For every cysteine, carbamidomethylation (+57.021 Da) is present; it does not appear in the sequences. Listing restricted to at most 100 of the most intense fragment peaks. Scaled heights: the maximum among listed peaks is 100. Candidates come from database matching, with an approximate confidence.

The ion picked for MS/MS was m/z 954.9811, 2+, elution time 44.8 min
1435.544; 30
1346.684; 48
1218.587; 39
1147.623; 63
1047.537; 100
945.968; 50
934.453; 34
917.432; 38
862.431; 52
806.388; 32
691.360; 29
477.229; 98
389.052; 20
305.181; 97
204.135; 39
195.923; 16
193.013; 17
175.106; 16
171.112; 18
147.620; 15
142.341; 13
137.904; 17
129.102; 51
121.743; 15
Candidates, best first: {"KASFEAEVIQDTIGDTGK": "strong"}
Precursor mass error: +0.0 ppm
Matched intensity: 77%
Backbone bonds with an ion: 8 of 17
From protein: Storkhead-box protein 1 (STOX1, Q6ZVD7)
Location: 862-879
Protein's organism: Homo sapiens
Measured neutral mass: 1907.948 Da
Assignments: [(129.10, "y1-H2O"), (171.11, "internal IG"), (204.14, "y2"), (305.18, "y3"), (477.23, "y5"), (691.36, "y7"), (806.39, "y8"), (862.43, "b8"), (917.43, "y9-NH3"), (934.45, "y9"), (945.97, "prec-H2O 2+"), (1047.54, "y10"), (1218.59, "b11"), (1346.68, "y13")]

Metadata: The origin of the sample is Homo sapiens. Peptides were generated by digestion with trypsin. The experiment used HCD for fragmentation.